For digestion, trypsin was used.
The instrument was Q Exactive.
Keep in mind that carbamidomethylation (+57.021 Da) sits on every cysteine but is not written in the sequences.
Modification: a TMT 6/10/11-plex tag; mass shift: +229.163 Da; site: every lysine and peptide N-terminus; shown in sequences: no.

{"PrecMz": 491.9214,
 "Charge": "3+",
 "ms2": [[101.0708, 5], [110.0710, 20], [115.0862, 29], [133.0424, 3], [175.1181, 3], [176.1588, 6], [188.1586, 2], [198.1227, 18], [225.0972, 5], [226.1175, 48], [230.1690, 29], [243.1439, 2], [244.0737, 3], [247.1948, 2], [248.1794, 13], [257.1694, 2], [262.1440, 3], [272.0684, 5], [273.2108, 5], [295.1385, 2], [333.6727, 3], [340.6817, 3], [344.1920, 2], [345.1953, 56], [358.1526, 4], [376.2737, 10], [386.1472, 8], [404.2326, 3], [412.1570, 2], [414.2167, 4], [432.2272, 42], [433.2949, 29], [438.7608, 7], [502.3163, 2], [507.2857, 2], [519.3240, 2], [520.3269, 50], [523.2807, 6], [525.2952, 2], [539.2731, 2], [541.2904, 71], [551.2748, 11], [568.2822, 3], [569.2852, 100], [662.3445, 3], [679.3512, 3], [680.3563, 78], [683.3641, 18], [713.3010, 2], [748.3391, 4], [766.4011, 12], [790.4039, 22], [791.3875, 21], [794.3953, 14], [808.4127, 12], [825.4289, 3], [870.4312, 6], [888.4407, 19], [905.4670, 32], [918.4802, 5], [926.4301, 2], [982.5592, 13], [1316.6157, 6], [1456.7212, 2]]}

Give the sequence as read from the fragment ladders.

The precursor m/z of 491.9214 at charge 3+ translates to a neutral mass of 1472.742 Da.

y series, C-terminal residue first, counted from water plus a proton (19.018):
y1 376.2737: +357.2559 = K(+229.16)
y2 433.2949: +57.0212 = G
y3 520.3269: +87.0320 = S
y4 680.3563: +160.0294 = C(+57.02)
y5 808.4127: +128.0564 = Q
y6 905.4670: +97.0543 = P
How far from the last y ion to MH+? 568.28 = an unread stretch

Stepping through the b ions from the N-terminus, beginning from a proton (1.007):
b1 345.1953: +344.1880 = tentatively D, after taking off the terminal +229.16
b2 432.2272: +87.0319 = S
b3 569.2852: +137.0580 = H
b5 794.3953: +225.1101 = a gap consistent with P + Q

Sequence with mass gaps: {344.1880}SHPQCSGK.

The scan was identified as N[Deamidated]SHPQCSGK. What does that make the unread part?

[TMT6plex]-N[Deamidated] weighs 344.190, for the gap of 344.1880.
Peptide mass: 1472.745 Da (calculated).

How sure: 99%
Peak annotations: 569.2852 (b3); 680.3563 (y4); 541.2904 (a3); 345.1953 (b1); 520.3269 (y3); 226.1175 (int. PQ); 432.2272 (b2); 905.4670 (y6); 230.1690 (cleaved tag); 433.2949 (y2); 790.4039 (y5-H2O); 791.3875 (y5-NH3); 110.0710 (imm. H); 888.4407 (y6-NH3); 198.1227 (int. PQ-CO); 794.3953 (b5); 808.4127 (y5); 766.4011 (a5); 551.2748 (b3-H2O); 376.2737 (y1); 386.1472 (int. PQC); 225.0972 (int. SH); 101.0708 (imm. Q); 414.2167 (b2-H2O); 662.3445 (y4-H2O); 340.6817 (y4 2+); 404.2326 (a2); 333.6727 (b4 2+); 133.0424 (imm. C(cam)); 502.3163 (y3-H2O)